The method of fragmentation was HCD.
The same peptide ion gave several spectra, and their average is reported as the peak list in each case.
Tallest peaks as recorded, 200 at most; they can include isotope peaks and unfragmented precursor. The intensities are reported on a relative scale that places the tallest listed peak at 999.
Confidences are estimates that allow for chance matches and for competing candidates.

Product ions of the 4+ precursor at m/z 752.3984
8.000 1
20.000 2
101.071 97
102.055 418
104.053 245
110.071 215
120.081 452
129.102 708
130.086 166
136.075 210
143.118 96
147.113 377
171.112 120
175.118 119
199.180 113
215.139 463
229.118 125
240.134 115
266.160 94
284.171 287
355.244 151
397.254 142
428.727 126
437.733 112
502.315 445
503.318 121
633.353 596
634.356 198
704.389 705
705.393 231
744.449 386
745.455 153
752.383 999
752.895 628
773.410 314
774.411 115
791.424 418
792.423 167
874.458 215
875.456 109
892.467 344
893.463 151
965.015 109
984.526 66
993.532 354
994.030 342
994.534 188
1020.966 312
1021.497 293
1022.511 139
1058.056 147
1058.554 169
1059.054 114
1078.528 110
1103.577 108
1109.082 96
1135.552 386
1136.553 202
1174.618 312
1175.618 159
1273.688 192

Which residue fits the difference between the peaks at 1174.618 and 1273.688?
A difference of 99.070 is observed; it matches valine (V), residue mass 99.068.

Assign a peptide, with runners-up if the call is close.
1) RVVFMASTEGGVEIEKVAEETPHLIHK [99%]

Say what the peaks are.
ion	m/z
y1	147.113
y2	284.171
y3	397.254
y6	744.449
y9	1103.577
y10	1174.618
y11	1273.688
y17++	965.015
y18++	993.532
y19++	1058.056
b3	355.244
b4	502.315
b5	633.353
b6	704.389
b7	791.424
b8	892.467
b10	1078.528
b11	1135.552
y1-H2O	129.102
y1-NH3	130.086
y2-H2O	266.160
y18-H2O++	984.526
b2-NH3++	120.081
b7-H2O	773.410
b8-H2O	874.458
b8-H2O++	437.733
int VA-CO	143.118
int VA	171.112
int VE	229.118
imm. E	102.055
imm. M	104.053
imm. H	110.071
b4 M+1	503.318
b5 M+1	634.356
b6 M+1	705.393
y6 M+1	745.455
b7-H2O M+1	774.411
b7 M+1	792.423
b8-H2O M+1	875.456
b8 M+1	893.463
y18++ M+1	994.030
y18++ M+2	994.534
y19++ M+1	1058.554
y19++ M+2	1059.054
b11 M+1	1136.553
y10 M+1	1175.618

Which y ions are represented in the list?
y1, y2, y3, y6, y9, y10, y11, y17, y18 and y19.

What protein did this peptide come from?
Succinate--CoA ligase [ADP-forming] subunit beta (sucC, P0A836), residues 120 to 146.

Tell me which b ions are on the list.
b3, b4, b5, b6, b7, b8, b10 and b11.